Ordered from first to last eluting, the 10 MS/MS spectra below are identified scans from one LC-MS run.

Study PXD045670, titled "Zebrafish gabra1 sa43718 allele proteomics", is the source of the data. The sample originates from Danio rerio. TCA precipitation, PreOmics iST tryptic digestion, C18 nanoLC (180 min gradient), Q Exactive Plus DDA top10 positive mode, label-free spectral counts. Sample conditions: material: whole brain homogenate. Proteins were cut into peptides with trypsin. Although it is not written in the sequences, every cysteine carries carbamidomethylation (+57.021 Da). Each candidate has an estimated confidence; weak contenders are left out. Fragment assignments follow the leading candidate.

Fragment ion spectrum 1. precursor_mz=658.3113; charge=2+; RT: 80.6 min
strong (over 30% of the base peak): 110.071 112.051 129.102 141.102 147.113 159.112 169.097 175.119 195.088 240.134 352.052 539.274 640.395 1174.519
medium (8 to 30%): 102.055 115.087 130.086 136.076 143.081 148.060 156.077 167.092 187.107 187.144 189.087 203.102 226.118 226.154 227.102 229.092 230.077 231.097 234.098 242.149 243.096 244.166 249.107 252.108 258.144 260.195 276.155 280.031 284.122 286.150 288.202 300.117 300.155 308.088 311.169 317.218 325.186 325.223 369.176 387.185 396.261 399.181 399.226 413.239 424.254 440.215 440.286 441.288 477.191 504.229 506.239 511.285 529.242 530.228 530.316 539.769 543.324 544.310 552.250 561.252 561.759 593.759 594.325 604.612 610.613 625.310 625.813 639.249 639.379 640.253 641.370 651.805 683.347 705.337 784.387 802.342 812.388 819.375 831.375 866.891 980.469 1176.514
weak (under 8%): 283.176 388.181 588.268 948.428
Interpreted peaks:
  102.055 Imm-E
  148.060 y1
  159.112 a2
  169.097 b2-18
  187.107 b2
  231.097 y2-18
  249.107 y2
  504.229 y5
  683.347 b6
  812.388 b7
  980.469 b9
Top candidate: VSRDPQEPASTE [very likely]
Chemical formula: C53H86N16O23
From protein: Calcium homeostasis endoplasmic reticulum protein isoform X1 (cherp, A0AB32T8Z4)
Protein's organism: Danio rerio
Order not fixed by the main ion series: V1-S2, R3-Q6, P8-A9

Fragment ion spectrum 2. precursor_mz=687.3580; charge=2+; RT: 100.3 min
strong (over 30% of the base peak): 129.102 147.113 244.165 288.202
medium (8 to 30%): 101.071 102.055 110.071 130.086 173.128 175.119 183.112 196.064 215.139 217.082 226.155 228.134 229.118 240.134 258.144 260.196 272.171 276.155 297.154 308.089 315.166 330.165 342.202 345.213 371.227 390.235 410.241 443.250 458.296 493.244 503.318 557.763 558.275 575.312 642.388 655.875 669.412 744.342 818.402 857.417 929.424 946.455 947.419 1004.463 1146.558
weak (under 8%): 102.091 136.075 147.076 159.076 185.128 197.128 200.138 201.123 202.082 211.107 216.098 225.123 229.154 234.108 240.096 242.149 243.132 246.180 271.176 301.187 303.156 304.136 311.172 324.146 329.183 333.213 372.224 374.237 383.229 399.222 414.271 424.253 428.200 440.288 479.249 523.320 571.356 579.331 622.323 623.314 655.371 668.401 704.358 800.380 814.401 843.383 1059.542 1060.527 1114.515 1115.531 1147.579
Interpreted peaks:
  101.071 Imm-Q
  102.055 Imm-E
  129.102 y1-18
  130.086 y1-17
  147.113 y1
  200.138 a2
  211.107 b2-17
  228.134 b2
  260.196 y2
  297.154 b3-18
  311.172 int SLQ-18
  315.166 b3
  329.183 int SLQ
  374.237 y3
  410.241 b4-18
  575.312 y5
  704.358 y6
  800.380 y7-18
  818.402 y7
  929.424 y8-17
  946.455 y8
  1059.542 y9
  1114.515 b10
  1146.558 y10
Top candidate: LNSLQNENSNLK [near certain]
Chemical formula: C56H96N18O22
From protein: Zgc:158416 (git2b, A1L1V5)
Protein's organism: Danio rerio
Order not fixed by the main ion series: L1-N2, N8-S9

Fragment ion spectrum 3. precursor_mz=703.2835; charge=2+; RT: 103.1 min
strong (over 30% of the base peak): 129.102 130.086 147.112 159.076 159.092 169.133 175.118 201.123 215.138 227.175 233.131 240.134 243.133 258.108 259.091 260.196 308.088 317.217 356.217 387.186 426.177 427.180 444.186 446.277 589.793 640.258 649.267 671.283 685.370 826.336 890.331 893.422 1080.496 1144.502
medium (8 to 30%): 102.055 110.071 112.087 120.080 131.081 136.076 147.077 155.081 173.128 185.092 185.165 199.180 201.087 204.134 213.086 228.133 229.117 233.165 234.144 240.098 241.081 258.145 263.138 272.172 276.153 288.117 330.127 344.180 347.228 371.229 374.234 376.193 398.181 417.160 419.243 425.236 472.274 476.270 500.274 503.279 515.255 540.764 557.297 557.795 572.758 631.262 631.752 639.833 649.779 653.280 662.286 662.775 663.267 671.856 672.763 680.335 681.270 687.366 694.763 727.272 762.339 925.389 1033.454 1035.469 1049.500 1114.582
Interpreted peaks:
  102.055 Imm-E
  112.087 Imm-R-17
  131.081 a2
  136.076 Imm-Y
  159.076 b2
  175.118 y1
  288.117 b3
  417.160 b4
  671.283 parent-64^2
  694.763 parent-17^2
  727.272 y5
  826.336 y6-64
  890.331 y6
Top candidate: SAEEVYEEM(ox)M(ox)R [very likely]
Chemical formula: C56H88N14O24S2
Order not fixed by the main ion series: S1-A2, E7-M10

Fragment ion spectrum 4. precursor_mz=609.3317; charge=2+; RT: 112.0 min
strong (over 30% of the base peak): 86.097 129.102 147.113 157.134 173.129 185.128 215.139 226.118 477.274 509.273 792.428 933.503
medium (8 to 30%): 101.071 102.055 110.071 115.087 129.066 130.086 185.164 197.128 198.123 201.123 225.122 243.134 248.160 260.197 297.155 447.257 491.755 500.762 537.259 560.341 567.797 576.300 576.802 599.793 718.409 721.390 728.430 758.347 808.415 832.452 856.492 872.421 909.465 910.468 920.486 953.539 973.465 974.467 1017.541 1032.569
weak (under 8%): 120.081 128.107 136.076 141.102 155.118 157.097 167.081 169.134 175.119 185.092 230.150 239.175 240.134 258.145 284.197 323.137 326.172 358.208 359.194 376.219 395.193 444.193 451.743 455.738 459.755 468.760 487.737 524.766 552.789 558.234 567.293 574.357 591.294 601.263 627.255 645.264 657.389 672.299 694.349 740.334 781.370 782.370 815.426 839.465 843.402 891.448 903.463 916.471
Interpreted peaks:
  86.097 Imm-L/I
  101.071 Imm-Q
  129.102 y1-18
  130.086 y1-17
  147.113 y1
  173.129 a2
  201.123 b2
  260.197 y2
  297.155 int PQA
  444.193 int PQAM(ox)
  451.743 y8-18^2
  477.274 y9-64^2
  500.762 y9-17^2
  509.273 y9^2
  552.789 y10^2
  558.234 int PQAM(ox)N
  574.357 y5
  645.264 int PQAM(ox)NS
  657.389 y6-64
  694.349 b7-64
  721.390 y6
  728.430 y7-64
  740.334 b7-18
  758.347 b7
  792.428 y7
  856.492 y8-64
  903.463 y8-17
  920.486 y8
  953.539 y9-64
  1017.541 y9
Top candidate: LSPQAM(ox)NSIIK [near certain]
Chemical formula: C52H92N14O17S
From protein: Sorcin (sri, F1R4I7)
Protein's organism: Danio rerio
Order not fixed by the main ion series: S8-I9
Probably mixed in: ALVTNGTLAQTK/2 at m/z 608.85, with b2 185.128, y2 248.160, b3 284.197, y3 376.219, y4 447.257, y5 560.341, y7 718.409, y8 832.452, y9 933.503, y10 1032.569

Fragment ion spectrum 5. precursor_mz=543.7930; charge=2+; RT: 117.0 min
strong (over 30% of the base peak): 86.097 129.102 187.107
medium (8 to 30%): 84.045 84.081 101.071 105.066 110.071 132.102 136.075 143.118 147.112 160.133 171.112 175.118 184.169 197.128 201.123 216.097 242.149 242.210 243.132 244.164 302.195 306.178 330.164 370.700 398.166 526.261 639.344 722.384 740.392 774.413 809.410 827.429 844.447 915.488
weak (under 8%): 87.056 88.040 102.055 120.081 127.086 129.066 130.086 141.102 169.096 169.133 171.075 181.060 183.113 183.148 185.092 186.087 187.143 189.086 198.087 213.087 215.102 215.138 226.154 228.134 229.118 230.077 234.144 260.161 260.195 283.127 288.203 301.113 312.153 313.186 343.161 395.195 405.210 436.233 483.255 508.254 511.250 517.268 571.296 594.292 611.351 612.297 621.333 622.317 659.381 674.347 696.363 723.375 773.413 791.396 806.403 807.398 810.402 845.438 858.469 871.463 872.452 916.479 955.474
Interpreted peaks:
  84.045 Imm-E-18
  86.097 Imm-L/I
  102.055 Imm-E
  143.118 a2
  171.112 b2
  175.118 y1
  242.149 b3
  288.203 y2
  659.381 y5
  827.429 y7-18
  845.438 y7
  916.479 y8
  955.474 y9-18
Top candidate: LGAEGEELIR [near certain]
Chemical formula: C46H79N13O17
From protein: Neutral amino acid transporter A isoform X1 (slc1a4, A0ACD6B5C4)
Protein's organism: Danio rerio
Order not fixed by the main ion series: L1-G2, E4-G5, E6-L8

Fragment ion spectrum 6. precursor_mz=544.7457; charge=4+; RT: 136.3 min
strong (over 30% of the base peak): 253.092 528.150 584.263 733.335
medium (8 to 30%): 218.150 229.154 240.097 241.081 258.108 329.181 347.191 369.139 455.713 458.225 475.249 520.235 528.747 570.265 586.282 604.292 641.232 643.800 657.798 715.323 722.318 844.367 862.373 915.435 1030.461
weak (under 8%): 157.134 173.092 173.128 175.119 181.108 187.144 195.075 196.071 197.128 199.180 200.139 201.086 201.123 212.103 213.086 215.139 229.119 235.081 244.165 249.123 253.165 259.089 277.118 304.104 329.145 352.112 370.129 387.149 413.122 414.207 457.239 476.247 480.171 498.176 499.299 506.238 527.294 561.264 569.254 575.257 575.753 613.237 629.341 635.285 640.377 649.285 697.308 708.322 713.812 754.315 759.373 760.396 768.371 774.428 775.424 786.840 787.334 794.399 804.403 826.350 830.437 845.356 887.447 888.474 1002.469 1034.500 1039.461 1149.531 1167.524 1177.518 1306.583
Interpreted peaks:
  173.092 int EA-28
  200.139 y2-18
  201.086 int EA
  201.123 y2-17
  218.150 y2
  229.119 int DL
  235.081 b2-18
  240.097 int EQ-18
  249.123 int FE-28
  253.092 b2
  258.108 int EQ
  277.118 int FE
  329.145 int QEA
  329.181 y3-18
  347.191 y3
  369.139 int EEQ-18
  387.149 int EEQ
  413.122 b3
  414.207 int REQ
  455.713 b7^2
  457.239 y4-18
  458.225 y4-17
  475.249 y4
  520.235 b8^2
  527.294 int LREQ
  528.150 b4
  569.254 y9^2
  575.257 b9-18^2
  575.753 b9-17^2
  584.263 b9^2
  586.282 y5-18
  604.292 y5
  613.237 a5
  641.232 b5
  649.285 b10-17^2
  657.798 b10^2
  713.812 b11-17^2
  715.323 y6-18
  722.318 b11^2
  733.335 y6
  754.315 b6
  768.371 y12^2
  786.840 b12^2
  787.334 b12^2+i
  844.367 y7-18
  845.356 y7-17
  862.373 y7
  1039.461 b8
  1167.524 b9
Top candidate: HDCDLLREQFEEEQEAK [near certain]
Chemical formula: C90H138N26O35S
Order not fixed by the main ion series: H1-D2, A16-K17

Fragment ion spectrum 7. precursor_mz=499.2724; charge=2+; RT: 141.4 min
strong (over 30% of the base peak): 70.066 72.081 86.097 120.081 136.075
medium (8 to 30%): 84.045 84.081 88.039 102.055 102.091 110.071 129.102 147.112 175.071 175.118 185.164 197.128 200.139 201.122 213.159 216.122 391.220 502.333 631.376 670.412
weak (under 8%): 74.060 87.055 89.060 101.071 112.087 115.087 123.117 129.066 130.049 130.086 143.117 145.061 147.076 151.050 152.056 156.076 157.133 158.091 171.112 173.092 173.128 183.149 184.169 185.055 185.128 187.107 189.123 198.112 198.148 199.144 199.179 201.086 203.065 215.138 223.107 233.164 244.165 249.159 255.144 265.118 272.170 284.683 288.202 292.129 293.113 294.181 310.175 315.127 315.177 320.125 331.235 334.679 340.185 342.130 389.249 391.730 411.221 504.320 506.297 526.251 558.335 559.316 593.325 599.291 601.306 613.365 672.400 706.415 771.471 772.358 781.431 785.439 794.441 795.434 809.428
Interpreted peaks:
  70.066 Imm-P
  72.081 Imm-V
  84.081 Imm-K-17
  86.097 Imm-L/I
  120.081 Imm-F
  129.102 y1-18
  130.086 y1-17
  136.075 Imm-Y
  145.061 b2
  147.112 y1
  173.128 int LS-28
  197.128 int PV
  201.122 int LS
  292.129 b3
  310.175 y2
  506.297 y4
  593.325 y5
  706.415 y6
Top candidate: SGFLSPVYK [near certain]
Chemical formula: C48H72N10O13
Order not fixed by the main ion series: S1-G2, P6-V7

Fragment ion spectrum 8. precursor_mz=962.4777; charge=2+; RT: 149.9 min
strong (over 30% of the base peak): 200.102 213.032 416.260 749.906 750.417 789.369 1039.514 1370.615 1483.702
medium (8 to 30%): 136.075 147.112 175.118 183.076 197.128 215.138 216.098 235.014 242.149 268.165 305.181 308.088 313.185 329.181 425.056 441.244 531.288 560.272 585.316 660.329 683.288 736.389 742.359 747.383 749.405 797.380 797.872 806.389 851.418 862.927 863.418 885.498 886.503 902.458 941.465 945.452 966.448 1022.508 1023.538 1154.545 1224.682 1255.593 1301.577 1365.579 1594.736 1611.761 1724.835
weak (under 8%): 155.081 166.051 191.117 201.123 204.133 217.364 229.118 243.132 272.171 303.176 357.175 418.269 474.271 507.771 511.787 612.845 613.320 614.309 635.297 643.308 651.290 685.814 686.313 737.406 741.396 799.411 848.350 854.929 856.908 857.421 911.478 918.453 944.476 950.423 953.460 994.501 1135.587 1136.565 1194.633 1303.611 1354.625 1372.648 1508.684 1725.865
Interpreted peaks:
  175.118 y1
  183.076 b2-17
  200.102 b2
  201.123 int LD-28
  215.138 int IE-28
  229.118 int LD
  242.149 int QI
  243.132 int IE
  303.176 y2
  313.185 b3
  357.175 int QLD
  416.260 y3
  441.244 b4
  531.288 y4
  643.308 y5-17
  660.329 y5
  685.814 y11^2
  686.313 y11^2+i
  742.359 y12^2
  789.369 y6
  797.380 y13-18^2
  797.872 y13-17^2
  806.389 y13^2
  862.927 y14^2
  902.458 y7
  918.453 y15-17^2
  953.460 parent-18^2
  1039.514 y8
  1135.587 b10
  1154.545 y9
  1255.593 y10
  1370.615 y11
  1483.702 y12
  1508.684 b13
  1594.736 y13-17
  1611.761 y13
  1724.835 y14
Top candidate: AQIQLDTDHIEEDIQR [near certain]
Chemical formula: C80H130N24O31
From protein: Neurofilament medium chain a (nefma, F1QCR7)
Protein's organism: Danio rerio
Order not fixed by the main ion series: A1-Q2

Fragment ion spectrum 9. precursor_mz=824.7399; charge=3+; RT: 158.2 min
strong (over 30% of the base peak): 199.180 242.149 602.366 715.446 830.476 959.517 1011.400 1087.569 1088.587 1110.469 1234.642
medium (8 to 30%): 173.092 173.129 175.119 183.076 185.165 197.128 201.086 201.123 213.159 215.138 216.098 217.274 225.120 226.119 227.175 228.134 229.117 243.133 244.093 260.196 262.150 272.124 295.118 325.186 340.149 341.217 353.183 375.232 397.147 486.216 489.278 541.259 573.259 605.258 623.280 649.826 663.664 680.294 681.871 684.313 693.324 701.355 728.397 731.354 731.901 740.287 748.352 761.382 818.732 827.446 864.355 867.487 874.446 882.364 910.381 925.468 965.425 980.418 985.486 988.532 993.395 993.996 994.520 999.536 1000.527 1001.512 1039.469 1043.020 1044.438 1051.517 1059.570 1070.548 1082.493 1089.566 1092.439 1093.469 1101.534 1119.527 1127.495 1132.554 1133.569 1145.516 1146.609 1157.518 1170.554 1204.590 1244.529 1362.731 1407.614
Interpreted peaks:
  173.092 a2
  173.129 int IS-28
  175.119 y1
  183.076 b2-18
  199.180 int LL-28
  201.086 b2
  201.123 int IS
  227.175 int LL
  228.134 int LN
  229.117 int EV
  242.149 int AAV
  262.150 y2
  272.124 b3
  341.217 int LLN
  353.183 b4-18
  375.232 y3
  397.147 int DHGS
  486.216 b5
  489.278 y4
  602.366 y5
  605.258 b6-18
  623.280 b6
  680.294 b7
  681.871 y11^2
  684.313 b13-18^2
  693.324 b13^2
  715.446 y6
  748.352 b14-18^2
  818.732 parent-18^3
  830.476 y7
  864.355 b9-18
  882.364 b9
  925.468 y16^2
  959.517 y8
  985.486 y17-17^2
  993.395 b10-18
  993.996 y17^2
  1011.400 b10
  1051.517 y18^2
  1070.548 y9-17
  1087.569 y9
  1092.439 b11-18
  1110.469 b11
  1234.642 y10
  1362.731 y11
Top candidate: EAAVDHGSDEVKFQEDLLNISR [near certain]
Chemical formula: C105H166N30O39
From protein: T-complex protein 1 subunit beta (cct2, Q6PBW6)
Protein's organism: Danio rerio
Order not fixed by the main ion series: E1-A2, S8-D9

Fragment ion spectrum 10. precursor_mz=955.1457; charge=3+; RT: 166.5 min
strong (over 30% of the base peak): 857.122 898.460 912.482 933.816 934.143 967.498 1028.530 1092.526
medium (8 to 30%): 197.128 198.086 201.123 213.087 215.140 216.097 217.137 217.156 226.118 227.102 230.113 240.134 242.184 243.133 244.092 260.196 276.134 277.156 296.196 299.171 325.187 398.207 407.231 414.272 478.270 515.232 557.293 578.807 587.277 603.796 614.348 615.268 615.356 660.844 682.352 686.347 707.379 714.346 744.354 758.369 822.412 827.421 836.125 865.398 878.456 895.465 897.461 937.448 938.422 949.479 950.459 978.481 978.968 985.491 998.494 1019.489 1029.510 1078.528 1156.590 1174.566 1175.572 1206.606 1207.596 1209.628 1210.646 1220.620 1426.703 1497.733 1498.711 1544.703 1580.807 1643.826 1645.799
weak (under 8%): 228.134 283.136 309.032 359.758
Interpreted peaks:
  242.184 y2-18
  260.196 y2
  299.171 int GQL
  407.231 y3
  414.272 y4-64
  478.270 y4
  587.277 a5
  615.268 b5
  686.347 a6
  714.346 b6
  822.412 b15^2
  827.421 b7
  878.456 y23^3
  898.460 b8
  933.816 parent-64^3
  934.143 parent-64^3+i
  949.479 parent-17^3
  967.498 b9-18
  978.481 y8
  985.491 b9
  1028.530 y9-64
  1092.526 y9
  1220.620 y10
  1643.826 b15
Top candidate: DDLRDVLASM(ox)GQLNVKNEELEAM(ox)IK [very likely]
Chemical formula: C119H203N33O44S2
From protein: Myosin regulatory light chain 2, skeletal muscle isoform A (mylpfa, O93409)
Protein's organism: Danio rerio
Order not fixed by the main ion series: L3-D5, M10-V15, E18-E21, I24-K25